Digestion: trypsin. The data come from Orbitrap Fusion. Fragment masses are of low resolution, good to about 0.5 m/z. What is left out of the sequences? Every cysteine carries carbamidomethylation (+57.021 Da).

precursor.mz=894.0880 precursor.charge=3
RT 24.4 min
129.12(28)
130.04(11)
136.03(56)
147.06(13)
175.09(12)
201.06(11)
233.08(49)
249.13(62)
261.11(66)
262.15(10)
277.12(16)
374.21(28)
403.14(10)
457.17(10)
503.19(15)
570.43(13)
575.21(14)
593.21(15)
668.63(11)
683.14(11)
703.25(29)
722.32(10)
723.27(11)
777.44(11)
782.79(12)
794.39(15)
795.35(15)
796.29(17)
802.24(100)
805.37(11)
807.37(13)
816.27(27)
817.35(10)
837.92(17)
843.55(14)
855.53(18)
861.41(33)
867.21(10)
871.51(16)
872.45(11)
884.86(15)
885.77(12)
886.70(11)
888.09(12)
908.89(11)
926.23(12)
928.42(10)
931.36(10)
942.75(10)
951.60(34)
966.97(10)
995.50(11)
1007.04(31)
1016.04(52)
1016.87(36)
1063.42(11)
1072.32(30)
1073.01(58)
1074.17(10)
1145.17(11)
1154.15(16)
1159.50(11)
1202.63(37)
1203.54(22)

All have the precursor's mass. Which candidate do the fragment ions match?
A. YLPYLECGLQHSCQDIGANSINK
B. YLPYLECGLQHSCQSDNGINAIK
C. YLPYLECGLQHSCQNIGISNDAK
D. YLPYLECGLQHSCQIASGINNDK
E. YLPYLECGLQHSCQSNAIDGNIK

Choose A, YLPYLECGLQHSCQDIGANSINK. Matched ions (b and y): 15 for A, 11 for B, 13 for C, 13 for D and 11 for E.

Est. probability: 99%
Fragment annotation: 129.12 (y1-H2O), 136.03 (imm(Y)), 147.06 (y1), 249.13 (a2), 261.11 (y2), 277.12 (b2), 374.21 (y3 or b3), 575.21 (y5), 703.25 (y7), 722.32 (y13(2+) or b12-H2O(2+)), 777.44 (y14-H2O(2+)), 802.24 (y21(3+) or b13-H2O(2+)), 871.51 (y16(2+)), 888.09 (precursor-H2O(3+)), 931.36 (y9), 951.60 (y17(2+)), 1007.04 (y18-H2O(2+)), 1016.04 (y18(2+)), 1072.32 (y19(2+)), 1145.17 (b20-H2O(2+) or y20-H2O(2+)), 1154.15 (y20(2+) or b20(2+)), 1202.63 (y21(2+))